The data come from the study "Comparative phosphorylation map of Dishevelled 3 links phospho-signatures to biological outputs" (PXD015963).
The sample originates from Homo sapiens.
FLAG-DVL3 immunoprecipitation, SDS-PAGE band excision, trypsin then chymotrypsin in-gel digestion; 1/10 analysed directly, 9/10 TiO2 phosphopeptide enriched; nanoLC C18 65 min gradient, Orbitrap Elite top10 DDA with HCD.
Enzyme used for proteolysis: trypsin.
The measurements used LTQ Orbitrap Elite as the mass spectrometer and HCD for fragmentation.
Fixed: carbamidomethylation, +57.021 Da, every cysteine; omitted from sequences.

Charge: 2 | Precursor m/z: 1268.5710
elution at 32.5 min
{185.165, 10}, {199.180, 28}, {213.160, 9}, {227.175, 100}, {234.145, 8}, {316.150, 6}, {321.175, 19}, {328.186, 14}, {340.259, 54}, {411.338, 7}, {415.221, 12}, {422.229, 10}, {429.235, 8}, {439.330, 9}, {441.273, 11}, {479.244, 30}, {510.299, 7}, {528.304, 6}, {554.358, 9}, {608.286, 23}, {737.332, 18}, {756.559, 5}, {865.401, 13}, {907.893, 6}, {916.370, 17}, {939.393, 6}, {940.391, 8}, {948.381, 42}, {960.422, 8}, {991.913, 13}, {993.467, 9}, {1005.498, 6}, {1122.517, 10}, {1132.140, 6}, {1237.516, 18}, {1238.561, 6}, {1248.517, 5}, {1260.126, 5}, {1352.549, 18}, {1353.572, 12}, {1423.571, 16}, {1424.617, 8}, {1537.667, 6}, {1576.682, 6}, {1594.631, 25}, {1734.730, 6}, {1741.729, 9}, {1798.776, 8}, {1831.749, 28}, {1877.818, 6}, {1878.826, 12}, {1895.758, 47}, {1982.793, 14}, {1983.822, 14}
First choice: ILLVDSPGM[+15.9949]GNADDEQQEEGTSSK
Estimated confidence: 95%
Mods: oxidation on M9 | Formula: C102H166N28O45S | Monoisotopic mass: 2535.1283 Da | Explained intensity: 75% | Bonds covered: 17 of 23 | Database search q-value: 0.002 | Source protein: General transcription factor 3C polypeptide 4 (GTF3C4, Q9UKN8) | Taxon: Homo sapiens | Measured neutral mass: 2535.127 Da | Residues the ladder does not order: P7-M9, G10-N11, D14-E15, S23-K24
Peak assignments:
- y2, 234.145
- y3, 321.175
- y4, 422.229
- y5, 479.244
- y6, 608.286
- y7, 737.332
- y8, 865.401
- y9, 993.467
- y11, 1237.516
- y12, 1352.549
- y13, 1423.571
- y15, 1594.631
- y18, 1895.758
- y18++, 948.381
- y19, 1982.793
- y19++, 991.913
- b2, 227.175
- b3, 340.259
- b4, 439.330
- b5, 554.358
- y18-CH4SO, 1831.749
- y18-H2O++, 939.393
- a2, 199.180
- internal LV-CO, 185.165
- internal LV, 213.160
- internal LVD, 328.186
- internal LVDS, 415.221
- internal LLVD, 441.273